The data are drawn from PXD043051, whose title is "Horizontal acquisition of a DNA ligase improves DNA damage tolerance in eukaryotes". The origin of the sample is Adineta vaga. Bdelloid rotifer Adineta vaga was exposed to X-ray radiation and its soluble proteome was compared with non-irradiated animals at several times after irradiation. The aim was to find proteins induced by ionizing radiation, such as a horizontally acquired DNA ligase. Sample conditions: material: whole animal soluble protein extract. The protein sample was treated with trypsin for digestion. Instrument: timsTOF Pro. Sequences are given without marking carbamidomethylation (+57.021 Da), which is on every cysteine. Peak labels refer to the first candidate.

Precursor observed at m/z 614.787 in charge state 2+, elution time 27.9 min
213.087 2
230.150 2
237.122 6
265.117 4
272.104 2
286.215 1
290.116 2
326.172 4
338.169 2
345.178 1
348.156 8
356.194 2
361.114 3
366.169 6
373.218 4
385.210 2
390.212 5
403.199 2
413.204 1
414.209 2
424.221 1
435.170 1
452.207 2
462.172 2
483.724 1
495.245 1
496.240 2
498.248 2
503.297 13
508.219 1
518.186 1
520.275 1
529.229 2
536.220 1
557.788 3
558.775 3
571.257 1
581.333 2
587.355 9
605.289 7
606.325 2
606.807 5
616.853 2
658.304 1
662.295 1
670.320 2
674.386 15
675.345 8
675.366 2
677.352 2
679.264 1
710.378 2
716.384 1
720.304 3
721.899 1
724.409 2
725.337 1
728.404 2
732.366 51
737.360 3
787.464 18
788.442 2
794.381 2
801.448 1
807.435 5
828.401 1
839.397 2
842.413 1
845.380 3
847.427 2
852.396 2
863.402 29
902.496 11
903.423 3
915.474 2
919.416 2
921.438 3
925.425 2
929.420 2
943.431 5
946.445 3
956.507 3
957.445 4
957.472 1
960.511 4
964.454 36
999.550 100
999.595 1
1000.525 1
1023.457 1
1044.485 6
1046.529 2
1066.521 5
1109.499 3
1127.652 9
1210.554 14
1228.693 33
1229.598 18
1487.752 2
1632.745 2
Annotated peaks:
237.122	a2
265.117	b2
290.116	internal TMG
338.169	y6++
348.156	b3-H2O
366.169	b3
390.212	y3
503.297	y4
536.220	b5-H2O
658.304	y6-NH3
675.345	y6
732.366	y7
845.380	y8-H2O
863.402	y8
946.445	y9-H2O
964.454	y9
1109.499	y10-H2O
Interpretation: TYTMGGDLSQR
Confidence: 0.99
Other contenders: none
Calculated monoisotopic mass: 1227.5554 Da
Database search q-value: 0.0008
Observed mass: 1227.559 Da
Probable co-eluting peptide: TKPDLSTLPTR/2 at m/z 614.85, with b2 230.150, y3 373.218, y5 587.355, y6 674.386, y7 787.464, y8 902.496, y9 999.550, y10 1127.652